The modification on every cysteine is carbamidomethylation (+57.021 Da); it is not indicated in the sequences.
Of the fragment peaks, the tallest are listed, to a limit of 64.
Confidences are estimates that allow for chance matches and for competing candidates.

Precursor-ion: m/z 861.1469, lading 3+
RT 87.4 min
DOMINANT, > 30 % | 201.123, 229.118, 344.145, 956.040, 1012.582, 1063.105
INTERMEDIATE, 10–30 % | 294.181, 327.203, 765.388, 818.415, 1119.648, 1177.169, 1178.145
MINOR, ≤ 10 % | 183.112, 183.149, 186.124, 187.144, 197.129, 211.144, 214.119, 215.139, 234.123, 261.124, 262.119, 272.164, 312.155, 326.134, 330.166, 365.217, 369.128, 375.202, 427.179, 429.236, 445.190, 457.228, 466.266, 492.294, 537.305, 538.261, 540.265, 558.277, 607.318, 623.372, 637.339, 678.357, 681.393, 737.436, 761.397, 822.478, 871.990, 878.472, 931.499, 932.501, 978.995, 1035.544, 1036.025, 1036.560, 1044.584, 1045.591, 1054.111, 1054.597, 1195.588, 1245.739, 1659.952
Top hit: DLDITID(-h2o)GLGLIDRPVAATLATAFK (65%); DLDITIDGLGLID(-h2o)RPVAATLATAFK (20%)
The fragments leave the site open.
Taxon: Psylliodes chrysocephalus
Peak labels under the best match: 294.181 [y2], 365.217 [y3], 183.112 [y3^2], 466.266 [y4], 537.305 [y5], 822.478 [y8], 1245.739 [y12], 623.372 [y12^2], 737.436 [y14^2], 956.040 [y19^2], 1012.582 [y20^2], 1063.105 [y21^2], 1119.648 [y22^2], 1177.169 [y23^2], 229.118 [b2], 344.145 [b3], 457.228 [b4], 558.277 [b5], 1054.111 [y21-H2O^2], 1054.597 [y21-NH3^2], 326.134 [b3-H2O], 540.265 [b5-H2O], 201.123 [a2], 429.236 [a4], 187.144 [internal IT-CO], 197.129 [internal PV], 215.139 [internal IT], 312.155 [internal TID(-h2o)], 330.166 [internal DIT]

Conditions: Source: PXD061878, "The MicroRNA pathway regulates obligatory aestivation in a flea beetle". Taxon: Psylliodes chrysocephalus. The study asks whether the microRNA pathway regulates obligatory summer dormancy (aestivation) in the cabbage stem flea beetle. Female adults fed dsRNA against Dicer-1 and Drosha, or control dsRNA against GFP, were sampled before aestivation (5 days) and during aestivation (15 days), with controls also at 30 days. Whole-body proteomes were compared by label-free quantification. The digestion used trypsin. Instrument and fragmentation method: Q Exactive, HCD.